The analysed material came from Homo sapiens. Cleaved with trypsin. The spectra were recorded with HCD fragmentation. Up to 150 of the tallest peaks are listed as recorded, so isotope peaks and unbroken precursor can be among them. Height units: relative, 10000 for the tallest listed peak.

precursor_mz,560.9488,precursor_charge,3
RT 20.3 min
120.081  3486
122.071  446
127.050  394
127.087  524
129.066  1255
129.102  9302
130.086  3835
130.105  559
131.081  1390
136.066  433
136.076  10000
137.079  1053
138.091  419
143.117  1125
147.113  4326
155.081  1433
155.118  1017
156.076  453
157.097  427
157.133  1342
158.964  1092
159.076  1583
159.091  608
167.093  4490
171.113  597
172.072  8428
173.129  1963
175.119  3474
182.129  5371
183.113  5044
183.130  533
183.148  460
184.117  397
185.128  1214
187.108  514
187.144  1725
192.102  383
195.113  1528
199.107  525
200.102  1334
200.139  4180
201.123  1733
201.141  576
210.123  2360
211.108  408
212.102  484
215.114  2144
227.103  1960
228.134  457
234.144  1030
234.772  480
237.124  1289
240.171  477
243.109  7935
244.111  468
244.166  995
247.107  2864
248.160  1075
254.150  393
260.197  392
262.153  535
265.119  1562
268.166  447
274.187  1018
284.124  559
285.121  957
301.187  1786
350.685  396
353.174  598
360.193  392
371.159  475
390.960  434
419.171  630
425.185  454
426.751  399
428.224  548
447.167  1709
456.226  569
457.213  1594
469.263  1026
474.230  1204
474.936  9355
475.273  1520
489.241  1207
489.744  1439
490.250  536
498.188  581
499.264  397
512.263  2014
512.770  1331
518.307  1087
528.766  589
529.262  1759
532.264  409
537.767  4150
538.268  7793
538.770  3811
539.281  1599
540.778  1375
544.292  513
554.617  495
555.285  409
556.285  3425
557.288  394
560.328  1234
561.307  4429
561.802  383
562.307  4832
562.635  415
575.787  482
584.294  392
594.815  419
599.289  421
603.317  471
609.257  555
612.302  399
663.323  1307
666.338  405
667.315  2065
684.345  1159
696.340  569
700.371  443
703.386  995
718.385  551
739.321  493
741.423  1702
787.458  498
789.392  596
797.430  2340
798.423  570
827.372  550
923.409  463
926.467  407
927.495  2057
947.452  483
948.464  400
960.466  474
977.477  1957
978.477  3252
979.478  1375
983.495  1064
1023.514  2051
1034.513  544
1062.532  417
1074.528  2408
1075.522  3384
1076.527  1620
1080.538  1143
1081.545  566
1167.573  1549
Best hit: (carb)-AGAISASGPELQGAGHSK (very strong, 99%)
Modified residues: carbamylation on the N-terminus; Calculated mass: 1679.8227 Da; Error: +1.1 ppm; Matched intensity: 30%; Bonds covered: 14 of 17; Protein match: Neuroblast differentiation-associated protein AHNAK (AHNAK, Q09666); Residues: 226-243; Stretches of unproven order: A1-G2, S5-A6, G15-H16
Annotated peaks: 129.102 is y(1)-H2O, 130.086 is y(1)-NH3, 130.105 is y(1)-H2O iso1, 147.113 is y(1), 172.072 is b(2), 215.114 is a(3), 234.144 is y(2), 243.109 is b(3), 244.111 is b(3) iso1, 284.124 is internal-GPE, 371.159 is internal-SGPE, 428.224 is y(4), 499.264 is y(5), 512.263 is y(10)^2, 532.264 is y(11)-NH3^2, 538.268 is y(6)-H2O, 540.778 is y(11)^2, 556.285 is y(6), 557.288 is y(6) iso1, 575.787 is y(12)-NH3^2, 584.294 is y(12)^2, 663.323 is y(14)^2, 666.338 is y(7)-H2O, 667.315 is y(7)-NH3, 684.345 is y(7), 797.430 is y(8), 926.467 is y(9), 1023.514 is y(10), 1062.532 is y(11)-H2O, 1080.538 is y(11), 1081.545 is y(11) iso1, 1167.573 is y(12)